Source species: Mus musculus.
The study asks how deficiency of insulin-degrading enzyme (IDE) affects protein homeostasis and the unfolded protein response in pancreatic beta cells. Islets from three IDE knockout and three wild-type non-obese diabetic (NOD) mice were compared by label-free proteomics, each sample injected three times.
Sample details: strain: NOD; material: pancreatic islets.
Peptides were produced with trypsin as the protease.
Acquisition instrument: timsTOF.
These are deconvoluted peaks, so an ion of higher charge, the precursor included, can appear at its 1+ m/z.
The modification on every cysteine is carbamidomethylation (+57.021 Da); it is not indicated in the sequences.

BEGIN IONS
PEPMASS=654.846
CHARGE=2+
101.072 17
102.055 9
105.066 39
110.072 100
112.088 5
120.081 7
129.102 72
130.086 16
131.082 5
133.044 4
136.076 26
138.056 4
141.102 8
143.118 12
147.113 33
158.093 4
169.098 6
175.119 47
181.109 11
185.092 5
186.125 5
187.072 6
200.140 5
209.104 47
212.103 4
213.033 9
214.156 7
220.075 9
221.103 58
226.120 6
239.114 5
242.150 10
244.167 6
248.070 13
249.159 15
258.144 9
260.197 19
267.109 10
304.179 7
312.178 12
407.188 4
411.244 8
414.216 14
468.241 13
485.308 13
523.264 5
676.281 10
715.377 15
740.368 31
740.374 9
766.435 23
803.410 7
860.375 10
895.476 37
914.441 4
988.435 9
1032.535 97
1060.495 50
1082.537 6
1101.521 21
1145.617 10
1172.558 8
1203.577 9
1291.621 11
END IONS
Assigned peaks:
175.119	y1
312.178	y2
411.244	y3
766.435	y6
895.476	y7
1032.535	y8
1145.617	y9
414.216	b3
158.093	y1-NH3
249.159	a2
101.072	immonium Q
102.055	immonium E
110.072	immonium H
112.088	immonium R-NH3
136.076	immonium Y
ID: YLHENQIVHR [secure, 99%]
Chemical formula: C58H89N19O16 | Theoretical neutral mass: 1307.6735 Da | Cleavages seen: 7 of 9 | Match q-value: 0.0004 | Neutral mass: 1307.677 Da | Order not fixed by the main ion series: N5-I7